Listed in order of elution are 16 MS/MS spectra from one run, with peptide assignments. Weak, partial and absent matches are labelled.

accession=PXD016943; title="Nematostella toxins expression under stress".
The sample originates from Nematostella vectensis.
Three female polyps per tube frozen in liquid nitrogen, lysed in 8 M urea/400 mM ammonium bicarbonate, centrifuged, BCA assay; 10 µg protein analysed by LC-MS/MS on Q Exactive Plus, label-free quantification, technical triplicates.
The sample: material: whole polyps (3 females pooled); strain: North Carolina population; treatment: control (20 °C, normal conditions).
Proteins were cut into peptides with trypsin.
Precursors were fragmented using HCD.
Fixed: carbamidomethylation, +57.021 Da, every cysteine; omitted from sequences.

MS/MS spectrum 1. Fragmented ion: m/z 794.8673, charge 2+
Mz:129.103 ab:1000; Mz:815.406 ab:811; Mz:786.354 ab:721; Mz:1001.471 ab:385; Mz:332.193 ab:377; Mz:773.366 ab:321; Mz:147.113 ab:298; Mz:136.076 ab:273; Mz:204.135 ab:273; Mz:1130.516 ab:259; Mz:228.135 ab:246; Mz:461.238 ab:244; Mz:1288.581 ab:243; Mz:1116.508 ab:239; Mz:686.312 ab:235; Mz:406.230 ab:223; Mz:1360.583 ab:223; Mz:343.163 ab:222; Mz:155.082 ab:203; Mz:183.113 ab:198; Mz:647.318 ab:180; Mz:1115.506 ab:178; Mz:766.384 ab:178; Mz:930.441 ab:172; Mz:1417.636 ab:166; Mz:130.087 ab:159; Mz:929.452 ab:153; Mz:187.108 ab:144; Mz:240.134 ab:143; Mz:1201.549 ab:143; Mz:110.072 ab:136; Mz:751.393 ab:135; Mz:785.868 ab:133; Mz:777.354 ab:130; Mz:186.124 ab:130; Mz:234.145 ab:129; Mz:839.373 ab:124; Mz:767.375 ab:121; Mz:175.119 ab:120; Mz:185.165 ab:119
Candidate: [Carbamyl]-KESAEGEPAWEGAGK
Confidence: 0.90
Also possible: none close
Explained intensity: 57%
Peak labels: 147.11 y1+ +K | 204.14 y2+ +G | 332.19 y4+ +GA | 461.24 y5+ +E | 647.32 y6+ +W | 815.41 y8+ +PA | 1001.47 y10+ +GE | 1130.52 y11+ +E | 1201.55 y12+ +A | 1288.58 y13+ +S | 1417.64 y14+ +E | 129.10 y1-H2O+ | 130.09 y1-NH3+ | 186.12 y2-H2O+ | 187.11 y2-NH3+ | 785.87 p-H2O++ | 786.35 p-NH3++

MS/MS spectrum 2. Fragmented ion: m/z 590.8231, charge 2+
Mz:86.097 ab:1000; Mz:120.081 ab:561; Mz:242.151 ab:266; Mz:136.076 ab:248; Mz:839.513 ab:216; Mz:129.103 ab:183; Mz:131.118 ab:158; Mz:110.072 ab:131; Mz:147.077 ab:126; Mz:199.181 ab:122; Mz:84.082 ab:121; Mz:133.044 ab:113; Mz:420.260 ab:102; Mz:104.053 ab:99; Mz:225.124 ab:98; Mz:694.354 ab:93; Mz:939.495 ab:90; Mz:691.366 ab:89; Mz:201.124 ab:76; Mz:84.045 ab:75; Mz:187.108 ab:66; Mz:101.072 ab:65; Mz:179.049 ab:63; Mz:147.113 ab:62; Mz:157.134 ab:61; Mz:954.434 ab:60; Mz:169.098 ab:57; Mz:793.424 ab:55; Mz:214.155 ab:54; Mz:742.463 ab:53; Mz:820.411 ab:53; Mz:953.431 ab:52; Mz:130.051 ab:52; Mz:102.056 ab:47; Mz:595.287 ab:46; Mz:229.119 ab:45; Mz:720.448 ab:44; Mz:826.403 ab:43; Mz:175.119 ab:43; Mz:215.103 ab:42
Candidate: IQLDATGHVVQ
Confidence: 0.65
Also possible: none close
Peak labels: 147.08 y1+ +Q | 826.40 y8+ | 939.50 y9+ +L | 242.15 b2+ +IQ | 130.05 y1-NH3+ | 229.12 y2-NH3+ | 694.35 y7-NH3+ | 225.12 b2-NH3+ | 214.16 a2+ | 84.05 imm Q-NH3 | 86.10 imm L/I | 101.07 imm Q | 110.07 imm H

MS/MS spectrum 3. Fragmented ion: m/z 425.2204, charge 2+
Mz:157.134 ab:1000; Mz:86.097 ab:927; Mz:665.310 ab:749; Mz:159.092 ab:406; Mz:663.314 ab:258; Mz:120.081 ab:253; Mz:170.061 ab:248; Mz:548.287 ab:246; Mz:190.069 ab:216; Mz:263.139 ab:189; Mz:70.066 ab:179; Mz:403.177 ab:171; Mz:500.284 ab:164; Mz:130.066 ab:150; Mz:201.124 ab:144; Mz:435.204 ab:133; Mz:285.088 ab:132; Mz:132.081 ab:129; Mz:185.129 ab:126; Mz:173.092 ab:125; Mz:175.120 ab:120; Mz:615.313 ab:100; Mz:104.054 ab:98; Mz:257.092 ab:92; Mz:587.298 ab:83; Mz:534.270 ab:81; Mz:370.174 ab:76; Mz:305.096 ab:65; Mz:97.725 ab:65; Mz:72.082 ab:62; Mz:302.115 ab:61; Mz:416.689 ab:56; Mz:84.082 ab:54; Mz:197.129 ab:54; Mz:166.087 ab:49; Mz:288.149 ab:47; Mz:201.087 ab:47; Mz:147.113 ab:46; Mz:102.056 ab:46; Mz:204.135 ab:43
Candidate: AIMRDPF
Confidence: 0.90
Also possible: none close
Explained intensity: 54%
Peak labels: 166.09 y1+ +F | 263.14 y2+ +P | 534.27 y4+ +RD | 665.31 y5+ +M | 185.13 b2+ +AI | 587.30 b5+ +MRD | 157.13 a2+ | 288.15 internal MR | 403.18 internal MRD | 70.07 imm P | 86.10 imm L/I | 104.05 imm M | 120.08 imm F

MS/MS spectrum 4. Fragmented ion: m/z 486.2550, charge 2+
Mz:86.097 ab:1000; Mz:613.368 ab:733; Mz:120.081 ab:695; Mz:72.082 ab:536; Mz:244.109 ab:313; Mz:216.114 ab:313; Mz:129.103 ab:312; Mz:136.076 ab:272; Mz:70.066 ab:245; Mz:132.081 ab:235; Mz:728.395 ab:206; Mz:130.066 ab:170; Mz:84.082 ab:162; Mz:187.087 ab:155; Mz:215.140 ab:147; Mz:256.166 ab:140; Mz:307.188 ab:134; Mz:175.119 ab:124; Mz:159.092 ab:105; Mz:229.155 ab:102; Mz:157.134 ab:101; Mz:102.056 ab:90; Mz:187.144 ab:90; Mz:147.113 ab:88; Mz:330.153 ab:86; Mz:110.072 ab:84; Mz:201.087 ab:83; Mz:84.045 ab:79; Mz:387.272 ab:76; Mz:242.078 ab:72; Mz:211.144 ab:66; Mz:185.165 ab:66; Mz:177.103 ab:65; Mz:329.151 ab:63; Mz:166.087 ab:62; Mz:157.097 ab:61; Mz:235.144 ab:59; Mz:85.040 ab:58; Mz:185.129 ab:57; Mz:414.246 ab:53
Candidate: GWDPELVR
Confidence: 0.95
Also possible: none close
Explained intensity: 52%
Peak labels: 175.12 y1+ +R | 387.27 y3+ +LV | 613.37 y5+ +PE | 307.19 y5++ | 728.40 y6+ +D | 244.11 b2+ +GW | 216.11 a2+ | 70.07 imm P | 72.08 imm V | 84.05 imm E-H2O | 86.10 imm L/I | 102.06 imm E | 159.09 imm W

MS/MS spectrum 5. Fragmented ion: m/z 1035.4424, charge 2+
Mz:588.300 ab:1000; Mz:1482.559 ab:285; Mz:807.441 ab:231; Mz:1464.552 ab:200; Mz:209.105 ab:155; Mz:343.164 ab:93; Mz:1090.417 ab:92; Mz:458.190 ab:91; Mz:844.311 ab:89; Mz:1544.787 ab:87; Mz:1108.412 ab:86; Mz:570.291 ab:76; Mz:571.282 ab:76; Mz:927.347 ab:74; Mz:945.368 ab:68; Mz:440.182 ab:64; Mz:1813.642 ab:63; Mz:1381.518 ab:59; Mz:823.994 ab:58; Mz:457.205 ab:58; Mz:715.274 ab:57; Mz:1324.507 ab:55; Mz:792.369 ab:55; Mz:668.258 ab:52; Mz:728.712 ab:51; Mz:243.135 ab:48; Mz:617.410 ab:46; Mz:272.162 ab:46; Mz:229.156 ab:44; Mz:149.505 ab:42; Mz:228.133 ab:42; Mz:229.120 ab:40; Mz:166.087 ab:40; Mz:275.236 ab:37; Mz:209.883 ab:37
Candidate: AHFDEDETYTDGTPSGTNL
Confidence: 0.90
Also possible: none close
Explained intensity: 70%
Peak labels: 588.30 y6+ | 209.11 b2+ +AH | 715.27 b6+ | 844.31 b7+ +E | 945.37 b8+ +T | 1108.41 b9+ +Y | 1324.51 b11+ +TD | 1381.52 b12+ +G | 1482.56 b13+ +T | 228.13 y2-H2O+ | 229.12 y2-NH3+ | 570.29 y6-H2O+ | 571.28 y6-NH3+ | 927.35 b8-H2O+ | 1090.42 b9-H2O+ | 1464.55 b13-H2O+ | 343.16 internal GTPS | 457.21 internal PSGTN

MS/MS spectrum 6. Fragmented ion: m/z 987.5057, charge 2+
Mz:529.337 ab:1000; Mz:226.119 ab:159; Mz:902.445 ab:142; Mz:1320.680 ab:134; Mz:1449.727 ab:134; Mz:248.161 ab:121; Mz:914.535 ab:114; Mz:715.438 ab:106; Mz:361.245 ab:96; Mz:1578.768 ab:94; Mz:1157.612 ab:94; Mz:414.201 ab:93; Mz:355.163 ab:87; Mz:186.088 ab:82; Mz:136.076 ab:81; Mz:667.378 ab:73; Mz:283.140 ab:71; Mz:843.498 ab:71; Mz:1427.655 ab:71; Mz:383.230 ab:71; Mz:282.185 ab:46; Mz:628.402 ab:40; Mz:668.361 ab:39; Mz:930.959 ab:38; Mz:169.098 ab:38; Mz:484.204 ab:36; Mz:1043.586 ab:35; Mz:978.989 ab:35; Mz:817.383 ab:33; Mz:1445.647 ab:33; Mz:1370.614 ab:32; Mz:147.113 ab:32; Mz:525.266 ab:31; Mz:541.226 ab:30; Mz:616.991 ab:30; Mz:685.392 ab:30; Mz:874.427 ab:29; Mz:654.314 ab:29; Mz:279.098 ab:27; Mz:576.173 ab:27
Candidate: IGPQEEYNEAQSVPALTK
Confidence: 0.99
Also possible: none close
Explained intensity: 86%
Peak labels: 147.11 y1+ +K | 248.16 y2+ +T | 361.25 y3+ +L | 529.34 y5+ +PA | 628.40 y6+ +V | 715.44 y7+ +S | 843.50 y8+ +Q | 914.54 y9+ +A | 1043.59 y10+ +E | 1157.61 y11+ +N | 1320.68 y12+ +Y | 1449.73 y13+ +E | 1578.77 y14+ +E | 902.45 y16++ +PQ | 930.96 y17++ +G | 525.27 b5+ | 654.31 b6+ +E | 817.38 b7+ +Y | 1445.65 b13+ | 1427.66 b13-H2O+ | 978.99 p-NH3++ | 169.10 internal PA | 226.12 internal PQ | 282.19 internal PAL | 283.14 internal GPQ | 355.16 internal PQE | 383.23 internal PALT | 484.20 internal PQEE | 136.08 imm Y

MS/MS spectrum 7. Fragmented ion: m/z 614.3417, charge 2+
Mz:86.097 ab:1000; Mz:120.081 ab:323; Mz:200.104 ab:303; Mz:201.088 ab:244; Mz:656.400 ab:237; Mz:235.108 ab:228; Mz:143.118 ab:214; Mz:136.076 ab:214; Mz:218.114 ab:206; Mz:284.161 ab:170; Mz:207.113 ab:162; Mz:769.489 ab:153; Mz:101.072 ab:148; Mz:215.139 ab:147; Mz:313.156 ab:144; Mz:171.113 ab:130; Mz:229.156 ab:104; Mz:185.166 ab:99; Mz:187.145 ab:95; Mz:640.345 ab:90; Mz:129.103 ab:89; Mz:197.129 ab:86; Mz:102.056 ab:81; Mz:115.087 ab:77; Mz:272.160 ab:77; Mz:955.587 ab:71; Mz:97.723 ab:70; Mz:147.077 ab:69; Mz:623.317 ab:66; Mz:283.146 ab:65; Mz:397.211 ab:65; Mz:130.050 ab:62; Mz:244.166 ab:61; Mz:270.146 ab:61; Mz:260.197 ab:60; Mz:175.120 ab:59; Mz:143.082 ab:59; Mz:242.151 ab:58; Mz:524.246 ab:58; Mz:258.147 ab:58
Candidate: QNLGQVISGIQA
Confidence: 0.60
Also possible: none close
Peak labels: 218.11 y2+ +QA | 640.35 b6+ | 200.10 y2-H2O+ | 201.09 y2-NH3+ | 524.25 b5-NH3+ | 623.32 b6-NH3+ | 101.07 a1+ | 258.15 internal ISG | 86.10 imm L/I

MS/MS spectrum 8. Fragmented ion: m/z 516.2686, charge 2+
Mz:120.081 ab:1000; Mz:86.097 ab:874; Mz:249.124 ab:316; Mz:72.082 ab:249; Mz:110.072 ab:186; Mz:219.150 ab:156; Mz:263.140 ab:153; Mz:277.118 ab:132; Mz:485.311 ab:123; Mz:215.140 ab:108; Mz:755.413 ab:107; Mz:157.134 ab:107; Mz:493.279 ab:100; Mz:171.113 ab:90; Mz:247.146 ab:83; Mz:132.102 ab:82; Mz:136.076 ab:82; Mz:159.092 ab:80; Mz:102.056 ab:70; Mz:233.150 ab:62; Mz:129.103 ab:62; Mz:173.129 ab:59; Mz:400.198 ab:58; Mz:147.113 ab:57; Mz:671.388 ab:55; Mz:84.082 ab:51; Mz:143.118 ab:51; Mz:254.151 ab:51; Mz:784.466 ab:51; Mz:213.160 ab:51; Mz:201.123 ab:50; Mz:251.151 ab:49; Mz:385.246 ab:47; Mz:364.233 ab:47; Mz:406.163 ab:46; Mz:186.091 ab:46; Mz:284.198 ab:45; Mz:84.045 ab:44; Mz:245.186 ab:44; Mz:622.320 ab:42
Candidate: FEELLHPF
Confidence: 0.45
Also possible: none close
Peak labels: 263.14 y2+ +PF | 400.20 y3+ +H | 755.41 y6+ +ELL | 277.12 b2+ +FE | 406.16 b3+ +E | 249.12 a2+ | 251.15 internal LH | 364.23 internal LLH | 493.28 internal ELLH | 84.05 imm E-H2O | 86.10 imm L/I | 102.06 imm E | 110.07 imm H | 120.08 imm F

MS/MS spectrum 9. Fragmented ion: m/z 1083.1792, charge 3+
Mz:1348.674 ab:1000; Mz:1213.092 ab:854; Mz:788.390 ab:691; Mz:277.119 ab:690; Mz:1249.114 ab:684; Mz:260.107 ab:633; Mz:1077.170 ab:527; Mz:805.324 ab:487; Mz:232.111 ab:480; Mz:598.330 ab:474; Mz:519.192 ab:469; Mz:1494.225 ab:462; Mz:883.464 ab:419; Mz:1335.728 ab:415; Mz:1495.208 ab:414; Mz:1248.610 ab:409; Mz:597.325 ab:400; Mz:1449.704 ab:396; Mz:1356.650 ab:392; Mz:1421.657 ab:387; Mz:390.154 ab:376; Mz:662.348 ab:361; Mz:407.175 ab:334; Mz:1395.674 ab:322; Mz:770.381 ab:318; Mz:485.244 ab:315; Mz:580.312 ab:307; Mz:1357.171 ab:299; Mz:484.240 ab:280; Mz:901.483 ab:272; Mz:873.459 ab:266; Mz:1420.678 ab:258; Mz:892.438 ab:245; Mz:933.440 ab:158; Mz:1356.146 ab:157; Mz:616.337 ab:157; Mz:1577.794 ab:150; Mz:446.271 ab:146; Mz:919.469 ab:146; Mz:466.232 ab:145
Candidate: QMFESQAPYEVETEKTPDLMMVSEGLTR as its M+1 isotope
Confidence: 0.90
Also possible: none close
Explained intensity: 59%
Peak labels: 446.27 y4+ | 662.35 y6+ +SE | 1348.67 y12+ | 1449.70 y13+ +T | 1577.79 y14+ +K | 1213.09 y21++ | 1248.61 y22++ +A | 1356.15 y24++ +SQ | 1420.68 y25++ +E | 1494.23 y26++ +F | 260.11 b2+ +QM | 407.18 b3+ +F | 390.15 b3-NH3+ | 519.19 b4-NH3+ | 805.32 b7-NH3+ | 232.11 a2+ | 1077.17 p-NH3+++ | 277.12 internal FE | 1249.11 y22++ iso1 | 1356.65 y24++ iso1

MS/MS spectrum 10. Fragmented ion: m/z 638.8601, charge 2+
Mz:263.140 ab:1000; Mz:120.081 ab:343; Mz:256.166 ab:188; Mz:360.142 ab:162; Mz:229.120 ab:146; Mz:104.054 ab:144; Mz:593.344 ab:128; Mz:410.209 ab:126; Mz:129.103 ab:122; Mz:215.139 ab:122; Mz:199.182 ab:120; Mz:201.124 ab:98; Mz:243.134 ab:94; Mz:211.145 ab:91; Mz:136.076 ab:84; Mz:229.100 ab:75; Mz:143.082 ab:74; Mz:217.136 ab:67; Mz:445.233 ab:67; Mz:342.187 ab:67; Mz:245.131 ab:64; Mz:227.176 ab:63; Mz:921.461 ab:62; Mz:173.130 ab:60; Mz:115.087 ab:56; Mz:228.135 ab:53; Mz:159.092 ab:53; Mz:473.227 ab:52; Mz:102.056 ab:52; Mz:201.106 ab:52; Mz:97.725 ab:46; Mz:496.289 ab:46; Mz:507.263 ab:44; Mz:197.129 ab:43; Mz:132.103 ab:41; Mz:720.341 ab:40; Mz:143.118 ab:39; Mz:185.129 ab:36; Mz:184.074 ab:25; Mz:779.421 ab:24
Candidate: AALLEWPHAVGI
Confidence: 0.90
Also possible: none close
Explained intensity: 16%
Peak labels: 132.10 y1+ +I | 496.29 y5+ | 593.34 y6+ +P | 779.42 y7+ +W | 143.08 b2+ +AA | 256.17 b3+ +L | 115.09 a2+ | 102.06 imm E | 159.09 imm W

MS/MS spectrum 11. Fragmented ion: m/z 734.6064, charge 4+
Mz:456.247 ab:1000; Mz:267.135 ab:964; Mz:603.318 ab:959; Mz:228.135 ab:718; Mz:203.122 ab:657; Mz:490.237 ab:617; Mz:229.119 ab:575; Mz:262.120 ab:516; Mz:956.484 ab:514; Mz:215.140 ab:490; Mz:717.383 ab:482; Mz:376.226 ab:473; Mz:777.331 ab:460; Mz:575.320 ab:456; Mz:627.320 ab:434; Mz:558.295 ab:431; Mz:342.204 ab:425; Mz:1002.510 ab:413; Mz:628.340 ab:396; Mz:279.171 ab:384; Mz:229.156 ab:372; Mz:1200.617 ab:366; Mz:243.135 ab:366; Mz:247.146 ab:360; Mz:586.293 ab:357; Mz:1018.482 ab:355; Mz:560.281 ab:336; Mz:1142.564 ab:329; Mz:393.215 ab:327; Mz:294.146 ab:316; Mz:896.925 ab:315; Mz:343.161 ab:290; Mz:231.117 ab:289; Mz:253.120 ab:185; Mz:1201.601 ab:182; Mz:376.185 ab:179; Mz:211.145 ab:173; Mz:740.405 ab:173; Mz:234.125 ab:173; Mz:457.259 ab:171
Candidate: NLRDQITDWFNFDHILQGCANEAR as its M+2 isotope
Confidence: 0.85
Also possible: none close
Explained intensity: 20%
Peak labels: 560.28 y5+ | 777.33 y7+ +GC | 1018.48 y9+ +LQ | 228.14 b2+ +NL | 627.32 b5+ +RDQ | 740.41 b6+ +I | 956.48 b8+ +TD | 1142.56 b9+ +W

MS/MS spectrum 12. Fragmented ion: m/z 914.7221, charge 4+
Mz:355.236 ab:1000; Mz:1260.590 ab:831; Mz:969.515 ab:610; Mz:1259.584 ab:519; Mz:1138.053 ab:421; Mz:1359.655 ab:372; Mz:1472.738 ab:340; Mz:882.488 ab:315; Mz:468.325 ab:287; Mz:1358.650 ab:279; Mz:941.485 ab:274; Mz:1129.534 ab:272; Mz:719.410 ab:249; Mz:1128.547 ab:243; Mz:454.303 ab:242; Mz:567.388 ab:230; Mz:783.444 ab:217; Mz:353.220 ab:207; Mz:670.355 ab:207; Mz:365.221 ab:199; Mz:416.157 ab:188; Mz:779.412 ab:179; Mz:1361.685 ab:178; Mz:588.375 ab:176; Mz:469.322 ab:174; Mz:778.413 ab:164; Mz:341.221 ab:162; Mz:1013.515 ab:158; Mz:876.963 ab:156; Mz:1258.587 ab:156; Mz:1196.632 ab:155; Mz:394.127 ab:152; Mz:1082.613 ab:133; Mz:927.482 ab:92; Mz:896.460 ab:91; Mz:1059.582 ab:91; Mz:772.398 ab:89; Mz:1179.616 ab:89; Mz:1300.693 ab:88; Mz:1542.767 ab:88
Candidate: VVEEVDKVIGSHVDFVEYDDLANLSYMTQVLK as its M+1 isotope
Confidence: 0.90
Also possible: none close
Explained intensity: 31%
Peak labels: 588.38 y5+ | 719.41 y6+ +M | 882.49 y7+ +Y | 969.52 y8+ +S | 1082.61 y9+ +L | 1196.63 y10+ +N | 876.96 b16++ | 941.49 b17++ +E | 1138.05 b20++ +YDD | 1179.62 y10-NH3+ | 1129.53 b20-NH3++ | 341.22 internal QVL | 394.13 internal YDD

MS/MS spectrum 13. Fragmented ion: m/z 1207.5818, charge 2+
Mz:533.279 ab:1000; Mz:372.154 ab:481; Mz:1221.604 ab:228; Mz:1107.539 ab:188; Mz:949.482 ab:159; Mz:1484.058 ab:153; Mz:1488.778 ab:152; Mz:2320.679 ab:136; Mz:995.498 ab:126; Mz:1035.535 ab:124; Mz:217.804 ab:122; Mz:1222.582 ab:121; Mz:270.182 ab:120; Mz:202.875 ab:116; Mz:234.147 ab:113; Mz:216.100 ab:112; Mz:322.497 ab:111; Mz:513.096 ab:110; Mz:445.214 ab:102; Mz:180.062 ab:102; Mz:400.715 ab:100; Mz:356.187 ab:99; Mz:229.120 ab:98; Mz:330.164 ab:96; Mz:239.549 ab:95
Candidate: NEQWGLDSFNSVFQNLPMASK as its M+2 isotope
Confidence: 0.60
Also possible: none close
Peak labels: 234.15 y2+ +SK | 533.28 y5+ +PMA | 1035.54 y9+ | 372.15 b3+ +NEQ | 216.10 a2+ | 229.12 internal LD

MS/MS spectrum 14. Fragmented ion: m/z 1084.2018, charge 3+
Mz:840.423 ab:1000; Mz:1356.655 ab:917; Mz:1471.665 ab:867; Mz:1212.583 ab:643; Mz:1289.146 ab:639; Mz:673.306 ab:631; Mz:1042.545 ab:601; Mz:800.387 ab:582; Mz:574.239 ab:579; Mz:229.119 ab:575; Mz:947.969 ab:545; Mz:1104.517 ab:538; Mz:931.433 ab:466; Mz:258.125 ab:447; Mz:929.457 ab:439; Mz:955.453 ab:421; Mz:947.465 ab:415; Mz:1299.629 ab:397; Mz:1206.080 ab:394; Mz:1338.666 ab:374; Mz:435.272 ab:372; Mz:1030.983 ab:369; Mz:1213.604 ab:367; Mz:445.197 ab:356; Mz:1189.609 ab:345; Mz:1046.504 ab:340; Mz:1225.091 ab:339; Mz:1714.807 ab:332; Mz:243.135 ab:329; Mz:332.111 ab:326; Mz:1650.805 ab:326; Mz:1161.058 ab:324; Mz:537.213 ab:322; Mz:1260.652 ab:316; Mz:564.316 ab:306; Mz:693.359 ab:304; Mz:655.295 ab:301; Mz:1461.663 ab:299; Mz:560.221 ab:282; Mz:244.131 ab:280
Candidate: LTDDEVKQLFAQFDKDGSGSLDFEEFLR as its M+1 isotope
Confidence: 0.99
Also possible: none close
Explained intensity: 85%
Peak labels: 435.27 y3+ +FLR | 564.32 y4+ +E | 693.36 y5+ +E | 840.42 y6+ +F | 955.45 y7+ +D | 1212.58 y10+ +GSL | 1299.63 y11+ +S | 1356.66 y12+ +G | 1471.67 y13+ +D | 800.39 y14++ +K | 1714.81 y15+ +D | 931.43 y16++ +F | 1030.98 y18++ +AQ | 1104.52 y19++ +F | 1161.06 y20++ +L | 1225.09 y21++ +Q | 1289.15 y22++ +K | 1338.67 y23++ +V | 445.20 b4+ | 574.24 b5+ +E | 673.31 b6+ +V | 929.46 b8+ +KQ | 1042.55 b9+ +L | 1189.61 b10+ +F | 1260.65 b11+ +A | 1650.81 b14+ +QFD | 947.47 b16++ +KD | 655.30 b6-H2O+ | 229.12 internal EV | 244.13 internal DK | 332.11 internal TDD | 947.97 b16++ iso1

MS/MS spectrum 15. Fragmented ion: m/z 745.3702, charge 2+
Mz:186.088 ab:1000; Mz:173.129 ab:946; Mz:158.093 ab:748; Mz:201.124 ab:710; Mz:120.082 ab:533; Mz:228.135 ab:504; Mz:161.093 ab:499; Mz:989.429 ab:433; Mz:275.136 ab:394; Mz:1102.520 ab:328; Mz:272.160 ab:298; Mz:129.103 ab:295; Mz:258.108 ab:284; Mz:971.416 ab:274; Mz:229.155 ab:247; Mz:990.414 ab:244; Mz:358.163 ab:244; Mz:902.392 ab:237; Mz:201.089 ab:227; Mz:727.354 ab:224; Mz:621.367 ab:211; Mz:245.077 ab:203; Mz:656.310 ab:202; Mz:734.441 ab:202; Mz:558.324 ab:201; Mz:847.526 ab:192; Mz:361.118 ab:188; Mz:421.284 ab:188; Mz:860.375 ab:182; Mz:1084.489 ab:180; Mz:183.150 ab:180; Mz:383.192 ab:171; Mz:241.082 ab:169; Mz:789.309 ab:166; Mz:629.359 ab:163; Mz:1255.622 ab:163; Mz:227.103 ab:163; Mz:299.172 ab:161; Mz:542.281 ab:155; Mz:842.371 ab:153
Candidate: SIAECLADELINAA
Confidence: 0.99
Also possible: none close
Explained intensity: 67%
Peak labels: 161.09 y2+ +AA | 275.14 y3+ +N | 201.12 b2+ +SI | 272.16 b3+ +A | 989.43 b9+ | 1102.52 b10+ +L | 258.11 y3-NH3+ | 383.19 b4-H2O+ | 656.31 b6-H2O+ | 727.35 b7-H2O+ | 842.37 b8-H2O+ | 971.42 b9-H2O+ | 173.13 a2+ | 158.09 internal NA-CO | 186.09 internal NA | 201.09 internal AE | 228.14 internal IN | 245.08 internal DE | 299.17 internal INA | 358.16 internal DEL | 361.12 internal AEC

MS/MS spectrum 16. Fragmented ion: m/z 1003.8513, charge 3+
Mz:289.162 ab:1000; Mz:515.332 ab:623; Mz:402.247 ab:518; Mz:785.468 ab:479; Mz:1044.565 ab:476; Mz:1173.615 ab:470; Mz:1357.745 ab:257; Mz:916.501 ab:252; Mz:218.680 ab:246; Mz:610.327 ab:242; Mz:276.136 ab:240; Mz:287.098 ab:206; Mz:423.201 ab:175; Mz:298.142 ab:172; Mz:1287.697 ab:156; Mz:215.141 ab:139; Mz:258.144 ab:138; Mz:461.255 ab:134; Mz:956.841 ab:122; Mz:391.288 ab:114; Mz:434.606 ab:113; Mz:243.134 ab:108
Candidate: GFAFVEYDLPEAAQLALEQMNGVLLGGR as its M+1 isotope
Confidence: 0.90
Also possible: none close
Explained intensity: 77%
Peak labels: 289.16 y3+ +GGR | 402.25 y4+ +L | 515.33 y5+ +L | 785.47 y8+ +NGV | 916.50 y9+ +M | 1044.57 y10+ +Q | 1173.62 y11+ +E | 1357.75 y13+ +AL | 276.14 b3+ +GFA | 423.20 b4+ +F | 215.14 internal LE-CO | 243.13 internal LE | 298.14 internal PEA